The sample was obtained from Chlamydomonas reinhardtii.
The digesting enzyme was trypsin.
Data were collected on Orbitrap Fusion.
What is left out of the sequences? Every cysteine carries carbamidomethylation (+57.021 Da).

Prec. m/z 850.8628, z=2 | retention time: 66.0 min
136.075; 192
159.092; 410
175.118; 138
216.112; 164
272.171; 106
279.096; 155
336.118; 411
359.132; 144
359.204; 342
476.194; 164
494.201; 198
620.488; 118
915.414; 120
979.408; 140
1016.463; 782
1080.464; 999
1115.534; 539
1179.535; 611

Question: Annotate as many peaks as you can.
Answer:
- immonium Y, 136.075
- immonium W, 159.092
- y1, 175.118
- y2, 272.171
- b2, 279.096
- b3, 336.118
- DGW internal, 359.132
- y3, 359.204
- y8-64, 915.414
- y8, 979.408
- y9-64, 1016.463
- y9, 1080.464
- y10-64, 1115.534
- y10, 1179.535

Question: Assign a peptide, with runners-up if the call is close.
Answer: YDGWVTEM[Oxidation]QTDSPR (confidence 99%)

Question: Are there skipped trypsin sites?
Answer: There are none.